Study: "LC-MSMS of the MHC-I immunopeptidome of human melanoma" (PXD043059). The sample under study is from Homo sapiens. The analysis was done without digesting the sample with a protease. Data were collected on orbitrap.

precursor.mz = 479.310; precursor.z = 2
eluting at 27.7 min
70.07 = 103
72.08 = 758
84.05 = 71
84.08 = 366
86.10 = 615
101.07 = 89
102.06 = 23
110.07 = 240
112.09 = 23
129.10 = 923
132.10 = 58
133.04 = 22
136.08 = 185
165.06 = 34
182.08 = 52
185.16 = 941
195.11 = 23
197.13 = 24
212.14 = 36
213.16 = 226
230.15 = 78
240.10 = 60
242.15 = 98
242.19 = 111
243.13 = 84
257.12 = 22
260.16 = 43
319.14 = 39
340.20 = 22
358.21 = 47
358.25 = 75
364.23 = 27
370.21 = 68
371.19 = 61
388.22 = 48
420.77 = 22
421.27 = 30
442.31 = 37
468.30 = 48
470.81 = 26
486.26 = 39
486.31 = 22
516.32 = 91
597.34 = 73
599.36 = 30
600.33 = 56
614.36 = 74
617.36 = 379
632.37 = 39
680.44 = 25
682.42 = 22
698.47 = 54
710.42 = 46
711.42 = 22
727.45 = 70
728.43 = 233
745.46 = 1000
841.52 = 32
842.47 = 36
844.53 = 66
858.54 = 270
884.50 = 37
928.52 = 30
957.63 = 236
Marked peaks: 132.10 = y1 +L, 260.16 = y2 +Q, 388.22 = y3 +Q, 516.32 = y4 +K, 617.36 = y5 +T, 745.46 = y6 +K, 858.54 = y7 +L, 213.16 = b2 +VL, 442.31 = b4 +KT, 242.15 = y2-H2O, 243.13 = y2-NH3, 370.21 = y3-H2O, 371.19 = y3-NH3, 600.33 = y5-NH3, 727.45 = y6-H2O, 728.43 = y6-NH3, 364.23 = y6-H2O++, 841.52 = y7-NH3, 420.77 = y7-H2O++, 421.27 = y7-NH3++, 680.44 = b6-H2O, 185.16 = a2, 212.14 = int(KT-H2O), 230.15 = int(KT), 242.19 = int(LK), 257.12 = int(QQ), 340.20 = int(TKQ-H2O), 358.21 = int(TKQ), 358.25 = int(KTK), 486.31 = int(KTKQ), 72.08 = imm. V, 84.05 = imm. Q-NH3, 84.08 = imm. K-NH3, 86.10 = imm. L/I, 101.07 = imm. Q
First choice: VLKTKQQL [0.99]
Monoisotopic mass: 956.6019 Da; Explained intensity: 70%; Backbone bonds with an ion: 7 of 7; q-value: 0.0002; From protein: E3 ubiquitin-protein ligase RNF169 (RNF169, Q8NCN4); Location: 586-593; Organism: Homo sapiens